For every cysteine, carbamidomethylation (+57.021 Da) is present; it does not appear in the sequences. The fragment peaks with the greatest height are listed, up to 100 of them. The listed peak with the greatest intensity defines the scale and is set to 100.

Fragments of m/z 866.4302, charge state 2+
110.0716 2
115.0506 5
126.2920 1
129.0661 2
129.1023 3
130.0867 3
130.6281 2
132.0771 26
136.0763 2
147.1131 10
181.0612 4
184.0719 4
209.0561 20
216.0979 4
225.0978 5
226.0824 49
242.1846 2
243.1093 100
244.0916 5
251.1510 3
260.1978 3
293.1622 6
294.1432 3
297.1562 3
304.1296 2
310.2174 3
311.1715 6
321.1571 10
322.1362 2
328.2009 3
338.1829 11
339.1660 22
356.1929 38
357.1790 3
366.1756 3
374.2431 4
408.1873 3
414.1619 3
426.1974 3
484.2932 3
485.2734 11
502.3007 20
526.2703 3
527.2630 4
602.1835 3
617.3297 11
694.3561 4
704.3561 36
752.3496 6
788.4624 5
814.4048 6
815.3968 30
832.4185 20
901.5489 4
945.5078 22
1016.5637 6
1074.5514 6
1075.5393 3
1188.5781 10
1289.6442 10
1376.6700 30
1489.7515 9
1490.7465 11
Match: NQISTNEIQSDQNLK
Conf.: 0.99
Competing matches: -
Formula: C70H118N22O29
Explained intensity: 77%
Bonds covered: 13 of 14
Protein: Angiopoietin-related protein 2 (ANGPTL2, Q9UKU9)
Residues: 235-249
Protein's organism: Homo sapiens
Precursor neutral mass: 1730.846 Da
Stretches of unproven order: N1-Q2
Fragment ions: b(2) (243.11), b(2)-NH3 (226.08), b(3) (356.19), y(6) (704.36), y(12) (1376.67), y(7)-NH3 (815.40), b(3)-NH3 (339.17), y(8) (945.51), y(4) (502.30), y(7) (832.42), y(4)-NH3 (485.27), y(5) (617.33), b(3)-H2O (338.18), y(13) isotope (1490.75), y(10) (1188.58), y(1) (147.11), y(11) (1289.64), y(13) (1489.75), y(9) (1074.55), y(7)-H2O (814.40), b(2)-H2O (225.10), NE internal (244.09), TN internal (216.10), y(3) (374.24), b(5)-H2O (526.27), b(4)-NH3 (426.20), NEI internal (357.18), y(4)-H2O (484.29), y(1)-H2O (129.10), y(2) (260.20), a(3) (328.20), y(1)-NH3 (130.09)

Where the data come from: Material from Homo sapiens was analysed. The experiment used HCD for fragmentation.